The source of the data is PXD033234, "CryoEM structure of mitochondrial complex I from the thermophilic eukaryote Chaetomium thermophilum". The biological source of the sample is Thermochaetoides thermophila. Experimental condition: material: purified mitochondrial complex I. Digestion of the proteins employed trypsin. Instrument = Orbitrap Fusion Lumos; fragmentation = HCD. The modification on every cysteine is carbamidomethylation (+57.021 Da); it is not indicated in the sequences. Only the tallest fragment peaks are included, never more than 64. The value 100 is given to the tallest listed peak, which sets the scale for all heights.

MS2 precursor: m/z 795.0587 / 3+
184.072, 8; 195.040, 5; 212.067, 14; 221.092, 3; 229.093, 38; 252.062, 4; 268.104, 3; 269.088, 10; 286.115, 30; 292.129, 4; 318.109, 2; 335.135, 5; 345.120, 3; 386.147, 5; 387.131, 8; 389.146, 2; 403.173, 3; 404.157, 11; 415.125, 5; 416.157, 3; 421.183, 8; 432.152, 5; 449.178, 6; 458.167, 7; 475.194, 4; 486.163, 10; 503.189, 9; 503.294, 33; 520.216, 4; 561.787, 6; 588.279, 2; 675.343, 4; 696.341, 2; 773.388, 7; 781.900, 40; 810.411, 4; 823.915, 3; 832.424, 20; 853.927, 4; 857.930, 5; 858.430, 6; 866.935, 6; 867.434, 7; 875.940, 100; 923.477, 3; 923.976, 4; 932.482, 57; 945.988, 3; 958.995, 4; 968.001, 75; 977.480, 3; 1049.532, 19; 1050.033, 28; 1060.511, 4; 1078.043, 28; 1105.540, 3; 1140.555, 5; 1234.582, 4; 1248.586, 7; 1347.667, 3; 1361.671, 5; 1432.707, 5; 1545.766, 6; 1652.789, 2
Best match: NNGYAISTPTLEQYRGDGIASR [highly likely, 90%]
Precursor mass error: -0.9 ppm | Cleavages seen: 10 of 21 | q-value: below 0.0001 | Residues whose order the peaks leave open: P9-E12, Q13-R15, G16-D17, G18-R22
Fragment matches: 503.294 y5, 675.343 y7, 561.787 y10^2+, 781.900 y14^2+, 832.424 y15^2+, 875.940 y16^2+, 932.482 y17^2+, 968.001 y18^2+, 1049.532 y19^2+, 1078.043 y20^2+, 229.093 b2, 286.115 b3, 449.178 b4, 520.216 b5, 977.480 y9-17, 1105.540 y10-17, 1234.582 y11-17, 1347.667 y12-17, 1545.766 y14-17, 773.388 y14-17^2+, 823.915 y15-17^2+, 866.935 y16-18^2+, 867.434 y16-17^2+, 923.477 y17-18^2+, 923.976 y17-17^2+, 958.995 y18-18^2+, 212.067 b2-17, 268.104 b3-18, 269.088 b3-17, 432.152 b4-17, 503.189 b5-17, 421.183 a4, 221.092 int GY, 292.129 int QY, 335.135 int NGY, 1050.033 y19^2+ 13C